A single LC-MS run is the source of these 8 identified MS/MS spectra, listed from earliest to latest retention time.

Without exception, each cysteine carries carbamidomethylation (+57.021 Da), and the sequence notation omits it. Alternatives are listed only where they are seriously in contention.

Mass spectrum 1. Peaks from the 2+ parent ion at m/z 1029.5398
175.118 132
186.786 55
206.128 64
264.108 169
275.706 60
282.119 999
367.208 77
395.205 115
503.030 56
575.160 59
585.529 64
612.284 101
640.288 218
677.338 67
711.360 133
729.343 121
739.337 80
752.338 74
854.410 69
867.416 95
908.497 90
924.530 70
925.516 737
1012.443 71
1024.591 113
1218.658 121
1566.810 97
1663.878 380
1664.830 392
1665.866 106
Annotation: 175.118 [y1], 264.108 [b3-18], 282.119 [b3], 367.208 [a4], 395.205 [b4], 908.497 [y10-17], 925.516 [y10], 1024.591 [y11], 1218.658 [y13], 1566.810 [y16], 1663.878 [y17]
Candidate: SGHLPGYQGHVPGGVGAIAQR
Match confidence: high
Runners-up: none found
Calculated mass: 2057.0555 Da
Precursor mass error: +4.6 ppm
Intensity explained: 61%
Protein: Uncharacterized protein (CHLRE_11g467561v5, A8JF23)
Location: 60-80
Organism: Chlamydomonas reinhardtii

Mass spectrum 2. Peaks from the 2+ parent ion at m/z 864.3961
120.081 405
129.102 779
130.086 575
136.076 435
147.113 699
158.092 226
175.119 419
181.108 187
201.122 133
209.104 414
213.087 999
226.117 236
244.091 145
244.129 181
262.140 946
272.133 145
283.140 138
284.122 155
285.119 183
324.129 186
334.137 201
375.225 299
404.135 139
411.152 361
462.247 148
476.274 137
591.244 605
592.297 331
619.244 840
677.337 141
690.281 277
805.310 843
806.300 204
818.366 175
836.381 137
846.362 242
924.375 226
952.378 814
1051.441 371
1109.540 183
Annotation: 120.081 [imm. F], 129.102 [y1-18], 130.086 [y1-17], 147.113 [y1], 181.108 [int AH-28], 209.104 [int AH], 213.087 [int PD], 244.129 [y2-18], 262.140 [y2], 284.122 [int PDA], 324.129 [int DAH], 334.137 [int ADF], 375.225 [y3], 411.152 [b4], 462.247 [y8^2+], 476.274 [y4], 619.244 [b6], 677.337 [y6], 690.281 [b7], 805.310 [b8], 952.378 [b9], 1051.441 [b10], 1109.540 [y10]
Candidate: (-17.03)-QSPDAHADFVNSTLDK
Match confidence: very high
Runners-up: none found
Calculated mass: 1726.7798 Da
Precursor mass error: -1.3 ppm
Intensity explained: 71%
Protein: Flagellar associated protein (CHLRE_16g654150v5, A0A2K3CT22)
Location: 48-63
Organism: Chlamydomonas reinhardtii

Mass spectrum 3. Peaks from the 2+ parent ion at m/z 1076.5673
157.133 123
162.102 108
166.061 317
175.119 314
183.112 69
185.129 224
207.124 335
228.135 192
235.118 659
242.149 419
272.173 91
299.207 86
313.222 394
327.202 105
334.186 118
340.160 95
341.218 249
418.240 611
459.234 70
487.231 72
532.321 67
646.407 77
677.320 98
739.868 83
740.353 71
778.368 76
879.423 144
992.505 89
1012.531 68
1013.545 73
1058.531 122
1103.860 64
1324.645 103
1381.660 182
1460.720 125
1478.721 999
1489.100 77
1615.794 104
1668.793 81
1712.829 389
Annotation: 157.133 [a2], 175.119 [y1], 185.129 [b2], 207.124 [int PH-28], 228.135 [int AGV], 235.118 [int PH], 242.149 [b3], 313.222 [a4], 327.202 [int AGVV], 334.186 [int VPH], 340.160 [int PGGGA], 341.218 [b4], 418.240 [y4], 487.231 [int PGGGAF], 677.320 [y7], 739.868 [y16^2+], 778.368 [y8], 879.423 [y9], 992.505 [y10], 1013.545 [b12], 1324.645 [y14], 1381.660 [y15], 1460.720 [y16-18], 1478.721 [y16], 1615.794 [y17], 1712.829 [y18]
Candidate: LAGVVPHPGGGAFLTTGSDGSVR
Match confidence: very high
Runners-up: none found
Calculated mass: 2151.1073 Da
Precursor mass error: +5.9 ppm
Intensity explained: 82%

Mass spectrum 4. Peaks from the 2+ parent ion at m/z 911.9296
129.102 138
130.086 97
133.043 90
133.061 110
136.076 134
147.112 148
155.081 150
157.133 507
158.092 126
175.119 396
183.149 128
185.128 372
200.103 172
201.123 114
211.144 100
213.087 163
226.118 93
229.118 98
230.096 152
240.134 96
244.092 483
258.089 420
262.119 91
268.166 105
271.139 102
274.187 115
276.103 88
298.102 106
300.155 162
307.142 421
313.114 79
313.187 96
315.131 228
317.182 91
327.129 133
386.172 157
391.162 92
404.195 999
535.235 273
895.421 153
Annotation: 129.102 [y1-18], 130.086 [y1-17], 133.043 [imm. C(cam)], 147.112 [y1], 157.133 [a2], 185.128 [b2], 271.139 [int QAA], 300.155 [b3], 307.142 [y2], 315.131 [int DQA], 391.162 [int FEN], 404.195 [y3], 535.235 [y4]
Candidate: ALDQAAQFENSIMPCK
Match confidence: high
Runners-up: none found
Calculated mass: 1821.8390 Da
Precursor mass error: +3.1 ppm
Intensity explained: 47%
Protein: adenylate kinase (CHLRE_01g029750v5, A0A2K3E6L7)
Location: 149-164
Organism: Chlamydomonas reinhardtii

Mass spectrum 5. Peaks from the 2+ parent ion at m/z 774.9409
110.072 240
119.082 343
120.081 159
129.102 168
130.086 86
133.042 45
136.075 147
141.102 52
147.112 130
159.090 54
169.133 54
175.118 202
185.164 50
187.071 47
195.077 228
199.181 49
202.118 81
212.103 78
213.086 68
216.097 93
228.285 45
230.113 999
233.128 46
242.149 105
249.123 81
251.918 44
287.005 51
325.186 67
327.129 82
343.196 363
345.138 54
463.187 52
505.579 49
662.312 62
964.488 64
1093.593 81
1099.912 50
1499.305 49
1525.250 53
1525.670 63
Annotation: 120.081 [imm. F], 129.102 [y1-18], 130.086 [y1-17], 147.112 [y1], 202.118 [a2], 212.103 [b2-18], 213.086 [b2-17], 216.097 [int NT], 230.113 [b2], 242.149 [int QL], 249.123 [int FT], 325.186 [b3-18], 327.129 [int NTE-18], 343.196 [b3], 345.138 [int NTE], 1093.593 [y9]
Candidate: TQLIIQNTEFTIK
Match confidence: high
Runners-up: none found
Calculated mass: 1547.8559 Da
Precursor mass error: +7.3 ppm
Intensity explained: 56%

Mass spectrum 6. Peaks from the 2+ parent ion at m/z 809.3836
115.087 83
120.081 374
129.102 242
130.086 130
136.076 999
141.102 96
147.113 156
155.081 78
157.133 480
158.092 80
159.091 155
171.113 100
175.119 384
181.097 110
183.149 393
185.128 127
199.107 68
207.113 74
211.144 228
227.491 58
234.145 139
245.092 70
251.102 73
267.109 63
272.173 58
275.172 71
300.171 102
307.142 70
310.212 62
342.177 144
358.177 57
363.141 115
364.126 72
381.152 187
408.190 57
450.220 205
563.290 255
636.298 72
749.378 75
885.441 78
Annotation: 120.081 [imm. F], 129.102 [y1-18], 130.086 [y1-17], 136.076 [imm. Y], 147.113 [y1], 157.133 [a2], 159.091 [imm. W], 185.128 [b2], 234.145 [y2], 300.171 [int LW], 450.220 [y4], 636.298 [y5], 749.378 [y6]
Candidate: ALYDDGSFLWSESK
Match confidence: high
Runners-up: none found
Calculated mass: 1616.7359 Da
Precursor mass error: +10.4 ppm
Intensity explained: 51%
Protein: Fibronectin type-III domain-containing protein (CHLRE_08g383101v5, A0A2K3DI75)
Location: 143-156
Organism: Chlamydomonas reinhardtii

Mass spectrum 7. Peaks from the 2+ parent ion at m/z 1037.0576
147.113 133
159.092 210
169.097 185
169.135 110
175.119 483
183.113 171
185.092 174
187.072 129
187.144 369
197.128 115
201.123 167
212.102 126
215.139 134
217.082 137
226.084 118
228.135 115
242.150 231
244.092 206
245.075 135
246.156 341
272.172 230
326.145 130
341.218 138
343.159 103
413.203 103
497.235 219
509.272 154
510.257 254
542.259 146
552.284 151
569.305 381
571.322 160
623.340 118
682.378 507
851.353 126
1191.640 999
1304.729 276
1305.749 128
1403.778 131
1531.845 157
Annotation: 175.119 [y1], 183.113 [int LS-18], 187.072 [int GE], 201.123 [int LS], 226.084 [b3-18], 228.135 [int QV], 242.150 [int LQ], 244.092 [b3], 246.156 [y2], 341.218 [int LQV], 413.203 [int PLSD], 510.257 [int PPLSD], 542.259 [b6], 552.284 [y5-17], 569.305 [y5], 623.340 [int PPLSDI], 682.378 [y6], 1191.640 [y11], 1304.729 [y12], 1403.778 [y13], 1531.845 [y14]
Candidate: GGENALQVLPPLSDIPPEAR
Match confidence: high
Runners-up: none found
Calculated mass: 2072.0902 Da
Precursor mass error: +5.0 ppm
Intensity explained: 63%

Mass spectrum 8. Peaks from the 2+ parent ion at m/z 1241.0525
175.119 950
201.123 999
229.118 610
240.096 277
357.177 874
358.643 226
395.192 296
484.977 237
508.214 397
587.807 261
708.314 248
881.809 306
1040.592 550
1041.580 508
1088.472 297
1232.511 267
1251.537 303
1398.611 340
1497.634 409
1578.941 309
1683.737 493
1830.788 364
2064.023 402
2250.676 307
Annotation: 175.119 [y1], 201.123 [a2], 229.118 [b2], 357.177 [b3], 508.214 [y4], 1088.472 [y10], 1232.511 [p-17^2+], 1251.537 [y11], 1398.611 [y12], 1683.737 [y15], 1830.788 [y16]
Candidate: DLQYMFGEVFYGGHITDSMDR
Match confidence: high
Runners-up: none found
Calculated mass: 2480.0777 Da
Precursor mass error: +5.1 ppm
Intensity explained: 58%

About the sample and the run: The sample analysed here came from Chlamydomonas reinhardtii. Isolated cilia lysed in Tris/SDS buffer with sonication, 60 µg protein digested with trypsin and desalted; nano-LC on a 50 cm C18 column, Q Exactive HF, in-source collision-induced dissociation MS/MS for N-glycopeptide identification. Conditions of this sample: strain: M32; genotype: wild type; material: isolated cilia. Proteins were digested with trypsin. The fragmentation method was HCD, and the measurements were made on Q Exactive HF.